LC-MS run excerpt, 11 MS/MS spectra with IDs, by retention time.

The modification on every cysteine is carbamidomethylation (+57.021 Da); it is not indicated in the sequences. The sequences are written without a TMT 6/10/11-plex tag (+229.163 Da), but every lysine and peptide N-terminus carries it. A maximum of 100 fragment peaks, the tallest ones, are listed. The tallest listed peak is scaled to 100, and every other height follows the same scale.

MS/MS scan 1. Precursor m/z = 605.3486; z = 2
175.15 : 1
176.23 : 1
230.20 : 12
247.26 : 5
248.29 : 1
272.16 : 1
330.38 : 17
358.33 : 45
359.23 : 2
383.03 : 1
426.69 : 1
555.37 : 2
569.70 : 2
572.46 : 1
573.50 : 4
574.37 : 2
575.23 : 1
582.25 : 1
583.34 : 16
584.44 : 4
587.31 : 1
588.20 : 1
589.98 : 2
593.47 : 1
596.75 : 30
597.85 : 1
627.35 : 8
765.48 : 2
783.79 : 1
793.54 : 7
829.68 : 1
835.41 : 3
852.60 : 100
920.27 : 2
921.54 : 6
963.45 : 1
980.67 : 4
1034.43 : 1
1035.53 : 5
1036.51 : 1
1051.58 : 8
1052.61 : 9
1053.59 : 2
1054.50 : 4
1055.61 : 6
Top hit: QPQPIQNR (prob. 99%)
Ion assignments: y_5+ at 627.35; y_7+ at 852.60; b_1+ at 358.33; b_3+ at 583.34; b_5+ at 793.54; b_6+ at 921.54; b_7+ at 1035.53; y_7-NH3+ at 835.41; a_1+ at 330.38; precursor-H2O++ at 596.75; b_1+ isotope at 359.23; b_3+ isotope at 584.44; b_7+ isotope at 1036.51

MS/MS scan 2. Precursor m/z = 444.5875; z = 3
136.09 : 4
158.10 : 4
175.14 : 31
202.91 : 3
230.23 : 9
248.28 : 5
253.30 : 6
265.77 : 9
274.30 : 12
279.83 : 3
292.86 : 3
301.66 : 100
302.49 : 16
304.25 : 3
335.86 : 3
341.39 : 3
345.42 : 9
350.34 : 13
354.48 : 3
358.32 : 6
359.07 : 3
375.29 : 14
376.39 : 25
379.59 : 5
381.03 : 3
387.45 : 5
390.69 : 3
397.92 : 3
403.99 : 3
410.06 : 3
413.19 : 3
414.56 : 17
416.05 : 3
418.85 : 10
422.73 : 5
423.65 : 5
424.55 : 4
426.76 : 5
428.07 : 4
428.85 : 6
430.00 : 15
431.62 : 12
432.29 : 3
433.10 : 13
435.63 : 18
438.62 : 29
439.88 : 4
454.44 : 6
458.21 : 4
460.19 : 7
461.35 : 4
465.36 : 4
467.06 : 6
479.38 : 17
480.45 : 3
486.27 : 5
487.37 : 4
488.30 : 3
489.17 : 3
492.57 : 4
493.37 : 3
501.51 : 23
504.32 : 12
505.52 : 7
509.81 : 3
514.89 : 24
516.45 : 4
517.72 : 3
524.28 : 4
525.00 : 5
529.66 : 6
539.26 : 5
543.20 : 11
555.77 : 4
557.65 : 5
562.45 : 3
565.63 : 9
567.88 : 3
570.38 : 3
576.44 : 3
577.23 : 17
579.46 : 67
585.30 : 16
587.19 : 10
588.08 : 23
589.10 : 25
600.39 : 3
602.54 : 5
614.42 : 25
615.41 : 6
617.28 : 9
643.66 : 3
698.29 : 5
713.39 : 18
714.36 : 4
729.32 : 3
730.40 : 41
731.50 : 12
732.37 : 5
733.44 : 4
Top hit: RTDILEAER (prob. 99%)
Ion assignments: y_1+ at 175.14; y_2+ at 304.25; y_3+ at 375.29; y_4+ at 504.32; y_5+ at 617.28; y_6+ at 730.40; b_3++ at 301.66; b_6++ at 479.38; b_7++ at 514.89; b_8++ at 579.46; b_3-NH3+ at 585.30; precursor-H2O+++ at 438.62; y_6+ isotope at 731.50

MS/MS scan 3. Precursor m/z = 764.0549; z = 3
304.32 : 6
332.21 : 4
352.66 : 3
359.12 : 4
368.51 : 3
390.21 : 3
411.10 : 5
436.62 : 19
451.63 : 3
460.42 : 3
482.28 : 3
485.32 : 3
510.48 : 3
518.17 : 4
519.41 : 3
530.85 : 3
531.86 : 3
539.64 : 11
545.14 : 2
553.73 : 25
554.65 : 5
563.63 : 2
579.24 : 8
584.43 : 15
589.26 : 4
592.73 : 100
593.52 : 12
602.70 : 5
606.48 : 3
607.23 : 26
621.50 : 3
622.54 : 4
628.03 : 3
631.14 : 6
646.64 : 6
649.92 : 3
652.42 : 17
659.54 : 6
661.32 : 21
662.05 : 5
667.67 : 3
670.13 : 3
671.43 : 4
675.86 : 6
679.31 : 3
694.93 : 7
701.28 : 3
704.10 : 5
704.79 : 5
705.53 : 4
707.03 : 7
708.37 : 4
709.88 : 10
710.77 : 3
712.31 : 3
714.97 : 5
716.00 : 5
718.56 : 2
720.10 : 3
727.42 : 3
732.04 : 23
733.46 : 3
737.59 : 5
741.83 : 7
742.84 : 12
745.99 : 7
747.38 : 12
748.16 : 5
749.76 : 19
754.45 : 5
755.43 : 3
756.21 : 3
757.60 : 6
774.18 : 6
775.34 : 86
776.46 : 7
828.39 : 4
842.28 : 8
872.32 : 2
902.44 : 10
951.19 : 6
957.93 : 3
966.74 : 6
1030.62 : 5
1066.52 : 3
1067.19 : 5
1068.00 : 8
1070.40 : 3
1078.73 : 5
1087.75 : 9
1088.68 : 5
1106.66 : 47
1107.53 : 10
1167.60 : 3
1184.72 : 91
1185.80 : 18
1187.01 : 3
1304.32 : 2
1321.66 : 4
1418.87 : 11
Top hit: ETFPAPPHPGQQQQQQSR (prob. 99%)
Ion assignments: y_3+ at 390.21; y_7+ at 902.44; y_8+ at 1030.62; y_9+ at 1087.75; y_10+ at 1184.72; y_10++ at 592.73; y_11+ at 1321.66; y_11++ at 661.32; y_12+ at 1418.87; y_12++ at 709.88; b_2+ at 460.42; b_3+ at 607.23; b_5+ at 775.34; b_8+ at 1106.66; b_8++ at 553.73; y_11-H2O++ at 652.42; a_5+ at 747.38; b_5+ isotope at 776.46; b_8+ isotope at 1107.53; y_10+ isotope at 1185.80

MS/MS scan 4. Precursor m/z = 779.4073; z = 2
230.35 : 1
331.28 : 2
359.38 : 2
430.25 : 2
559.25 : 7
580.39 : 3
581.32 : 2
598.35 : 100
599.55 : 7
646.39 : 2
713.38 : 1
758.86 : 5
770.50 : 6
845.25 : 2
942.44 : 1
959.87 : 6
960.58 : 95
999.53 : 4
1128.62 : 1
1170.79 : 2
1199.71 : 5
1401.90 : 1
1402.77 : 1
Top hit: EAESQADPLGGVR (prob. 99%)
Ion assignments: y_6+ at 598.35; y_10+ at 999.53; b_2+ at 430.25; b_3+ at 559.25; b_4+ at 646.39; b_6+ at 845.25; b_7+ at 960.58; b_9+ at 1170.79; y_6-H2O+ at 580.39; b_7-H2O+ at 942.44; precursor-H2O++ at 770.50

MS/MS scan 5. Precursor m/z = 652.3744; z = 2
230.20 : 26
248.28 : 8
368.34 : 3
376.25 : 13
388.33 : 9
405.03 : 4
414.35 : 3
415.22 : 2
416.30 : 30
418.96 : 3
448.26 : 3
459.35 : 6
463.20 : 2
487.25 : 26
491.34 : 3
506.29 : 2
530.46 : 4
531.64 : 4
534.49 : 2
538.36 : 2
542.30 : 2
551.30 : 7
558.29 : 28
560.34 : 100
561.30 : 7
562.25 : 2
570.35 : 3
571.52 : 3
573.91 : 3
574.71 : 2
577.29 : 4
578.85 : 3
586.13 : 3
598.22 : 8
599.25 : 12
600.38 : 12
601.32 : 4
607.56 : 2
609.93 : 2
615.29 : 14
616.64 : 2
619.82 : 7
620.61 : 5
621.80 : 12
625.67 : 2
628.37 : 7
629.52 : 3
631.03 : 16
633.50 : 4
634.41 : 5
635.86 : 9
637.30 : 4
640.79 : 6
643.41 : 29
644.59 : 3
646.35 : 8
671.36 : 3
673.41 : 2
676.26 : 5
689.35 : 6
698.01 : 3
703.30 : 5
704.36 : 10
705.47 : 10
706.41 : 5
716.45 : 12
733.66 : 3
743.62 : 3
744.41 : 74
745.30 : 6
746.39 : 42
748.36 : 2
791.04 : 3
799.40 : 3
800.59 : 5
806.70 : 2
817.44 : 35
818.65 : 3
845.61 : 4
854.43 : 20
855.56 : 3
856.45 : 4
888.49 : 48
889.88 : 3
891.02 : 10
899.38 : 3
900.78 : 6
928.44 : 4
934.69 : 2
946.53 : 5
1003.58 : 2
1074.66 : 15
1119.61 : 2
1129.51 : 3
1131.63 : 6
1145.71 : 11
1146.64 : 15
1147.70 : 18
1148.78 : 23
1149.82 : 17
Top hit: WAAGEPSK (prob. 99%)
Ion assignments: y_1+ at 376.25; y_2+ at 463.20; y_3+ at 560.34; y_4+ at 689.35; y_5+ at 746.39; y_6+ at 817.44; y_7+ at 888.49; b_1+ at 416.30; b_2+ at 487.25; b_3+ at 558.29; b_4+ at 615.29; b_5+ at 744.41; b_7+ at 928.44; y_3-H2O+ at 542.30; y_4-H2O+ at 671.36; y_6-H2O+ at 799.40; a_1+ at 388.33; a_2+ at 459.35; precursor-H2O++ at 643.41; y_3+ isotope at 561.30; b_5+ isotope at 745.30

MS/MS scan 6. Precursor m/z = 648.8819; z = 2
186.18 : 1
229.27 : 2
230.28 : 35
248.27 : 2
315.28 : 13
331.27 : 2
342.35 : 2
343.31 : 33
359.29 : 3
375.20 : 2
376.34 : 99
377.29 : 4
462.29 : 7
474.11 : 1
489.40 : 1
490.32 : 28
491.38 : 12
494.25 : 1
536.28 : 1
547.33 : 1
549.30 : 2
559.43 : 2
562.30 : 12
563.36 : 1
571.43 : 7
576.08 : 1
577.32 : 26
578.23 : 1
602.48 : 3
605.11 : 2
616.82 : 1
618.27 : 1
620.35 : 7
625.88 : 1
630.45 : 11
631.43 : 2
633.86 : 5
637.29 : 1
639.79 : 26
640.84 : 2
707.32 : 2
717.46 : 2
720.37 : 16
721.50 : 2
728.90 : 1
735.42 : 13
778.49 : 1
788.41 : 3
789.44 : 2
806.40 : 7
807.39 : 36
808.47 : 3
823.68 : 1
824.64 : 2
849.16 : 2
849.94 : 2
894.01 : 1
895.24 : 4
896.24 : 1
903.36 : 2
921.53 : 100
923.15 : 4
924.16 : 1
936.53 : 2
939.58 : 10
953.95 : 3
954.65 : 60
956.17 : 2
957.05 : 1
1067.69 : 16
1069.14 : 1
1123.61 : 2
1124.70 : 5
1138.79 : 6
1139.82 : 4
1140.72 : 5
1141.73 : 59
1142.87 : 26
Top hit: LFSASADK (prob. 99%)
Ion assignments: y_1+ at 376.34; y_3+ at 562.30; y_5+ at 720.37; y_6+ at 807.39; y_7+ at 954.65; b_1+ at 343.31; b_2+ at 490.32; b_3+ at 577.32; b_5+ at 735.42; b_6+ at 806.40; b_7+ at 921.53; y_1-NH3+ at 359.29; b_3-H2O+ at 559.43; b_4-H2O+ at 630.45; b_6-H2O+ at 788.41; a_1+ at 315.28; a_2+ at 462.29; a_4+ at 620.35; precursor-H2O++ at 639.79; y_1+ isotope at 377.29; y_3+ isotope at 563.36; b_3+ isotope at 578.23; y_5+ isotope at 721.50; y_6+ isotope at 808.47

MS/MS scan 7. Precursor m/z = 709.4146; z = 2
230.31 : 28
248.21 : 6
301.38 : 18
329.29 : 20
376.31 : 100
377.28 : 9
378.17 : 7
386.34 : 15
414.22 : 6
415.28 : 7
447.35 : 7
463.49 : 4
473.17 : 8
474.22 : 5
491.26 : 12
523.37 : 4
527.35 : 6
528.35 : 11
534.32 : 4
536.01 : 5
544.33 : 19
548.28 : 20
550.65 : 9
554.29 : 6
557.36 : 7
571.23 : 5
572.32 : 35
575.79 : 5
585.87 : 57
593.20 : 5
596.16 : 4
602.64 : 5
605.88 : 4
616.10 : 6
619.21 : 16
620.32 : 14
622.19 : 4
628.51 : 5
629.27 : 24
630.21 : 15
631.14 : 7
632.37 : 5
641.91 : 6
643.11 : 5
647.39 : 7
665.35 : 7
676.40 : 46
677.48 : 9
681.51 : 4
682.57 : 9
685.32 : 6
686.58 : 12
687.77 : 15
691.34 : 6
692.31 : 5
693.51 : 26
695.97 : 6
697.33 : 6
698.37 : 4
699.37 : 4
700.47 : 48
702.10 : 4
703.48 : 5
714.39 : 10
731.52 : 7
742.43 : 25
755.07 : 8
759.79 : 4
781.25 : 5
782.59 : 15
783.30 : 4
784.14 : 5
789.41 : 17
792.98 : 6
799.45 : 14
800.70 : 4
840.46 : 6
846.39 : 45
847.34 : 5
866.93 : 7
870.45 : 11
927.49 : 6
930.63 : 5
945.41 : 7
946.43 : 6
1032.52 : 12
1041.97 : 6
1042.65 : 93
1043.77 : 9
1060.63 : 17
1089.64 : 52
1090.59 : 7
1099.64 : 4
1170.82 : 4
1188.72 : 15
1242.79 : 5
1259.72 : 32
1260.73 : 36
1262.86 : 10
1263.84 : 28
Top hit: VGWGLGAGDK (prob. 99%)
Ion assignments: y_1+ at 376.31; y_2+ at 491.26; y_3+ at 548.28; y_4+ at 619.21; y_5+ at 676.40; y_6+ at 789.41; y_7+ at 846.39; y_8+ at 1032.52; y_9+ at 1089.64; b_1+ at 329.29; b_2+ at 386.34; b_3+ at 572.32; b_4+ at 629.27; b_5+ at 742.43; b_6+ at 799.45; b_7+ at 870.45; b_8+ at 927.49; b_9+ at 1042.65; b_3-H2O+ at 554.29; a_1+ at 301.38; a_3+ at 544.33; a_5+ at 714.39; precursor-H2O++ at 700.47; y_1+ isotope at 377.28; y_5+ isotope at 677.48; y_7+ isotope at 847.34; b_9+ isotope at 1043.77; y_9+ isotope at 1090.59

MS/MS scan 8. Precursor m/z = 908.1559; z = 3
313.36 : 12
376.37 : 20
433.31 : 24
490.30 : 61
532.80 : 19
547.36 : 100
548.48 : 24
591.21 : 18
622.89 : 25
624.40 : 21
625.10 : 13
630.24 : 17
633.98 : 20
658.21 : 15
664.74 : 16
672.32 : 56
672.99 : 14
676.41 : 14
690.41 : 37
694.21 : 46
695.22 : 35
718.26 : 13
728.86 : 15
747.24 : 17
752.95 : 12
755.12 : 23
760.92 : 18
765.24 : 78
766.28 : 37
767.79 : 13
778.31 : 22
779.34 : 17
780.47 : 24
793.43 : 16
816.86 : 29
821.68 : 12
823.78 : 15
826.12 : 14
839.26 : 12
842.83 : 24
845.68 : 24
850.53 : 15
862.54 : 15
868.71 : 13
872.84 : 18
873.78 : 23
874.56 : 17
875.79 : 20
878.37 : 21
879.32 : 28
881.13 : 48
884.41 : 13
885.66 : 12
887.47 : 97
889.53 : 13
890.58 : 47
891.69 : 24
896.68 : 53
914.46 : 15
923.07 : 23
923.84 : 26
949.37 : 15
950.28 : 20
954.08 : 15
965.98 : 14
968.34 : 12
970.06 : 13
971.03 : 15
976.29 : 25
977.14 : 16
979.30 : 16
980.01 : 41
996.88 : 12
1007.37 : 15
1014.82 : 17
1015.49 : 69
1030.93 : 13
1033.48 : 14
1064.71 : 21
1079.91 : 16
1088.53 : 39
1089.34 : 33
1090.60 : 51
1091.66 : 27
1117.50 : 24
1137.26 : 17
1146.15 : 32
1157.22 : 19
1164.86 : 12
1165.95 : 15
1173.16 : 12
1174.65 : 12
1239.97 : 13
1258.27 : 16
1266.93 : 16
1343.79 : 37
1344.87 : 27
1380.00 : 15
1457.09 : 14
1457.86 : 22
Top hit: M[+15.9949]TIVTNAGGPGVLTTDALAM[+15.9949]GGGK (prob. 99%)
Ion assignments: y_1+ at 376.37; y_2+ at 433.31; y_3+ at 490.30; y_4+ at 547.36; y_5+ at 694.21; y_6+ at 765.24; y_9+ at 1064.71; y_9++ at 532.80; y_11++ at 633.98; y_15++ at 816.86; y_16++ at 845.68; b_8+ at 1033.48; b_9+ at 1090.60; b_12+ at 1343.79; b_12++ at 672.32; b_13++ at 728.86; b_17++ at 923.07; b_18++ at 980.01; b_20++ at 1088.53; y_5-H2O+ at 676.41; b_4+ or y_12++ at 690.41; y_7+ or b_16-H2O++ at 878.37; b_16++ or b_6-H2O+ at 887.47; b_19++ or b_8-H2O+ at 1015.49; y_4+ isotope at 548.48; y_6+ isotope at 766.28; b_9+ isotope at 1091.66; b_12+ isotope at 1344.87

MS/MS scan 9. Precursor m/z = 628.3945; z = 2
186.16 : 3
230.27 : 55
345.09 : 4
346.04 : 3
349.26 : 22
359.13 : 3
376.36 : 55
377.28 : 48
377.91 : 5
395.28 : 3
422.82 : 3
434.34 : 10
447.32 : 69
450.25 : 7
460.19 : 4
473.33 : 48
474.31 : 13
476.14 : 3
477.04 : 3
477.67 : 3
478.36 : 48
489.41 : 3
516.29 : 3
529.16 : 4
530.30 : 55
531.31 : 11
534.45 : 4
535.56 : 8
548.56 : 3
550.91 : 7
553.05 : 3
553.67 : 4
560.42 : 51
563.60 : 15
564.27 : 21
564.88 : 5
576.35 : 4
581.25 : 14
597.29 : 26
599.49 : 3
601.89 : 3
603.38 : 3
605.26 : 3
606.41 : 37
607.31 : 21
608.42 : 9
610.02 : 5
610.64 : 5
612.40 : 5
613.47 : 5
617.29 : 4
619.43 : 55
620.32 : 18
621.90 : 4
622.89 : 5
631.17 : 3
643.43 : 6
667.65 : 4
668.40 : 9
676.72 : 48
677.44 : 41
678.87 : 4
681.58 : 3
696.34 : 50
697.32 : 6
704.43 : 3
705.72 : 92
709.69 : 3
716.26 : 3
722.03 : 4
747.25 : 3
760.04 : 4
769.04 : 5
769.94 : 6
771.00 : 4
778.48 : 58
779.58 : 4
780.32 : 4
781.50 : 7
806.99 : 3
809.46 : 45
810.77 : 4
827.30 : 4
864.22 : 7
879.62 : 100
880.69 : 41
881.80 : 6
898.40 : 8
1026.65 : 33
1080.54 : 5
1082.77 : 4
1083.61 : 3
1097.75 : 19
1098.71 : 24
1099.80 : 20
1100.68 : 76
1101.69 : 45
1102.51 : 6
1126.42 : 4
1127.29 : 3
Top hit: FTFALAK (prob. 99%)
Ion assignments: y_1+ at 376.36; y_2+ at 447.32; y_3+ at 560.42; y_5+ at 778.48; y_6+ at 879.62; b_2+ at 478.36; b_4+ at 696.34; b_5+ at 809.46; a_1+ at 349.26; a_2+ at 450.25; a_3+ at 597.29; a_4+ at 668.40; a_5+ at 781.50; precursor-H2O++ at 619.43; b_4+ isotope at 697.32; y_5+ isotope at 779.58; y_6+ isotope at 880.69

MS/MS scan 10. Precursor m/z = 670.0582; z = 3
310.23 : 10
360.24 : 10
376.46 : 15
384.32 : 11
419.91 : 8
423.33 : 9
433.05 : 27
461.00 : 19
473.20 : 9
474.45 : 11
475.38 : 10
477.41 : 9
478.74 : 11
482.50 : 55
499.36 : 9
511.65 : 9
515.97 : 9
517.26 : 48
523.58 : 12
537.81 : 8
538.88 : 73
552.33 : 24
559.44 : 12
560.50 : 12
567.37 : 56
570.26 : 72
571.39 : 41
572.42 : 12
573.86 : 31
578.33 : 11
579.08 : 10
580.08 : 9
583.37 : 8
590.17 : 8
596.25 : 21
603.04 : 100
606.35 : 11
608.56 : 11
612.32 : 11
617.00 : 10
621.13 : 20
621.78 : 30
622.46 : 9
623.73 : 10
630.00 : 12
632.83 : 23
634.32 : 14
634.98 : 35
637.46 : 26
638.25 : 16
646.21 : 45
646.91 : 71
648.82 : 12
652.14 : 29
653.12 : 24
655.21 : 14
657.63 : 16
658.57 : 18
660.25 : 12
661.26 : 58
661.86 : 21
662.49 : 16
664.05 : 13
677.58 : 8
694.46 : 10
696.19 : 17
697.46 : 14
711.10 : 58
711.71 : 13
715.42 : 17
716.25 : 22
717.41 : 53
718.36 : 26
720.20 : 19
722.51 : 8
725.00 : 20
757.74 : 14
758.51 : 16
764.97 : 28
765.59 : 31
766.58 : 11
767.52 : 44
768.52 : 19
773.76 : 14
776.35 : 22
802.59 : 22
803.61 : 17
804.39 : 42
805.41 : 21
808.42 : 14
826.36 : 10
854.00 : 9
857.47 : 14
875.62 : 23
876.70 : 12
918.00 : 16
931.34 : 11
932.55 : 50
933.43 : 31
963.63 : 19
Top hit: QPAGLAPVLGASFPLGGAR (prob. 99%)
Ion assignments: y_4+ at 360.24; y_5+ at 473.20; y_6+ at 570.26; y_7+ at 717.41; y_8+ at 804.39; y_9+ at 875.62; y_10+ at 932.55; y_11++ at 523.58; y_13++ at 621.78; b_4+ at 583.37; b_6+ at 767.52; b_8+ at 963.63; b_9++ at 538.88; b_10++ at 567.37; b_11++ at 603.04; b_12++ at 646.21; b_13++ at 720.20; b_13-H2O++ at 711.10; y_7+ isotope at 718.36; y_8+ isotope at 805.41; y_9+ isotope at 876.70; y_10+ isotope at 933.43

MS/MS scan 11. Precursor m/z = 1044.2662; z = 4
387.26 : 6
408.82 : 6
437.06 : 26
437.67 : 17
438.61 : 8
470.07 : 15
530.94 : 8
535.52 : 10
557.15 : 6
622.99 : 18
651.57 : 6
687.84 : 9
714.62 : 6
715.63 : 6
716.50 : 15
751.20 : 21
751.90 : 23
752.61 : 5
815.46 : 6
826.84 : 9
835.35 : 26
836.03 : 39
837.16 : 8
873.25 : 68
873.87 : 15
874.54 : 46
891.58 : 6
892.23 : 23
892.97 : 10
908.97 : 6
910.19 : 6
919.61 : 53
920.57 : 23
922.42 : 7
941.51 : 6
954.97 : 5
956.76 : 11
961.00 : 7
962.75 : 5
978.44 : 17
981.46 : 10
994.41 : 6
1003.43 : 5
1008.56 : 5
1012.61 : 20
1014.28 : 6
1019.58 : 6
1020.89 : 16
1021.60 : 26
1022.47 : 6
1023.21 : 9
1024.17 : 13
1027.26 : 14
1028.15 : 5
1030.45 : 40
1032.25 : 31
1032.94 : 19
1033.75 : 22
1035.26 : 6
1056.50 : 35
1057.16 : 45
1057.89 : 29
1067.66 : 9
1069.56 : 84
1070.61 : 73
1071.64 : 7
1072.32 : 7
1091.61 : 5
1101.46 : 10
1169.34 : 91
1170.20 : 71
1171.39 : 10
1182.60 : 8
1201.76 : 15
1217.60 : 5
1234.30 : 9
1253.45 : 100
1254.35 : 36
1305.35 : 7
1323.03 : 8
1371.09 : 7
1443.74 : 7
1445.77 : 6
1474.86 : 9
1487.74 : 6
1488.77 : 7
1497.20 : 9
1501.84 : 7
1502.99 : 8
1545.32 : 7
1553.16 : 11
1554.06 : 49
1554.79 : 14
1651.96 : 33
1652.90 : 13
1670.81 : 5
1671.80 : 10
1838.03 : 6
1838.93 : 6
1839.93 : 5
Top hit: FIMGHGMGLAEGAPAIEEAPQPAPCETLPVPNWEATR (prob. 99%)
Ion assignments: y_7+ at 873.25; y_9+ at 1069.56; y_9++ at 535.52; y_10+ at 1182.60; y_16+ at 1838.03; y_16++ at 919.61; y_18++ at 1032.25; y_19++ at 1067.66; y_31++ at 1651.96; b_5+ at 815.46; b_7+ at 1003.43; b_8++ at 530.94; b_10++ at 622.99; b_11++ at 687.84; b_13+ at 1501.84; b_16++ at 892.23; b_17++ at 956.76; b_18++ at 1020.89; b_19++ at 1056.50; b_21++ at 1169.34; b_22++ at 1217.60; b_27++ at 1497.20; b_28++ at 1553.16; y_13-H2O+ at 1554.79; y_18-H2O++ at 1023.21; b_27-H2O++ at 1487.74; b_6++ or y_7++ at 437.06; b_15++ or y_14++ at 835.35; y_22++ or b_23++ at 1253.45; y_16+ isotope at 1838.93

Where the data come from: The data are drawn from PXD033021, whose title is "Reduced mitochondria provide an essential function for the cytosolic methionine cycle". Sample source (organism): Paratrimastix pyriformis. Conditions of this sample: material: cells; tmt channels: differential centrifugation subcellular fractions (LOPIT). The protease used was trypsin. Measured on Orbitrap Fusion (CID). MS2 resolution: low (0.5 m/z tolerance).